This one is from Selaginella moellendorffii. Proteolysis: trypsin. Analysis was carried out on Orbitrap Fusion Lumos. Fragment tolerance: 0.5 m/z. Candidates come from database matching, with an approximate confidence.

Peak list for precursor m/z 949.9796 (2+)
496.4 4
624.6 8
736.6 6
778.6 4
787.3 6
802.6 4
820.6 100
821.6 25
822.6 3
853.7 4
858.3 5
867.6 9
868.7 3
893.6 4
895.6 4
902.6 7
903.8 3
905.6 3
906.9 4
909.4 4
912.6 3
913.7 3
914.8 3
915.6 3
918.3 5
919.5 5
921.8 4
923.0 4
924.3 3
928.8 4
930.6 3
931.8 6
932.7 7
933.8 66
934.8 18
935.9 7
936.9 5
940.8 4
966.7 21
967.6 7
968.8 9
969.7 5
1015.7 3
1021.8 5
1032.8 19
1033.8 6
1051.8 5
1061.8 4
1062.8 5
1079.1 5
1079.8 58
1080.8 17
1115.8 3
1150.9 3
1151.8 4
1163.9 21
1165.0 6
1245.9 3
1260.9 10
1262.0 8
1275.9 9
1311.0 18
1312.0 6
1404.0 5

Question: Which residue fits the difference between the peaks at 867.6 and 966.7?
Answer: The step is 99.1; valine (V) has residue mass 99.1 and matches it.

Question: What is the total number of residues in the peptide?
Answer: Residue count: 17.

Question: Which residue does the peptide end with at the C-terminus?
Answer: Residue: arginine (R).

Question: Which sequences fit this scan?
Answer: LAM[Oxidation]QEFMVLPVGASSFR
Confidence: 99%
Next best: none

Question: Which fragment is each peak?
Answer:
- 496.4: y4
- 624.6: y6 +GA
- 820.6: y8 +PV
- 933.8: y9 +L
- 1032.8: y10 +V
- 1163.9: y11 +M
- 1311.0: y12 +F
- 893.6: y16^2
- 736.6: b6
- 867.6: b7 +M
- 966.7: b8 +V
- 1079.8: b9 +L
- 1275.9: b11 +PV
- 1404.0: b13 +GA
- 802.6: y8-H2O
- 915.6: y9-H2O
- 1061.8: b9-H2O
- 1062.8: b9-NH3
- 821.6: y8 M+1
- 868.7: b7 M+1
- 934.8: y9 M+1
- 967.6: b8 M+1
- 1033.8: y10 M+1
- 1080.8: b9 M+1
- 1165.0: y11 M+1
- 1312.0: y12 M+1

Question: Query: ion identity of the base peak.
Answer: m/z 820.6 represents y8, namely the last 8 residues (PVGASSFR), charge 1+.

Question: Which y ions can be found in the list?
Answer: y4, y6, y8, y9, y10, y11, y12 and y16.